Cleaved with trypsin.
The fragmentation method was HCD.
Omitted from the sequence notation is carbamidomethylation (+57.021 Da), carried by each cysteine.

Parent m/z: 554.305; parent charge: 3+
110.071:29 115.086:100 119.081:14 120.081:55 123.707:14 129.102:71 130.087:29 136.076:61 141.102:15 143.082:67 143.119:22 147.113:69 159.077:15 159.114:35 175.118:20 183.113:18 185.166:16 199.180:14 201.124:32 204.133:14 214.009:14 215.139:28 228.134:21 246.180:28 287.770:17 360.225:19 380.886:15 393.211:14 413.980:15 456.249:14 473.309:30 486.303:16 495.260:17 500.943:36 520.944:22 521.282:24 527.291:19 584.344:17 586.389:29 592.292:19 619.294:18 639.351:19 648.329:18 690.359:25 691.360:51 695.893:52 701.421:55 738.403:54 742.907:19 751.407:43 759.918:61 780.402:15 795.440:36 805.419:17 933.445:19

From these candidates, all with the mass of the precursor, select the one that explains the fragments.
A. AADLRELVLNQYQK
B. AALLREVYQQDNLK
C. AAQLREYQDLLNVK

AAQLREYQDLLNVK (C).

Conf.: 99%
Peak annotations:
a2 115.09
y1-H2O 129.10
y1 147.11
b2 143.08
Y immonium 136.08
y12++ 759.92
y6 701.42
y11++ 695.89
y12-NH3++ 751.41
y13++ 795.44
y4 473.31
y5 586.39
y1-NH3 130.09
y2 246.18
LN internal 228.13
QLRE internal 527.29
y10++ 639.35
y3 360.23
DLLN internal 456.25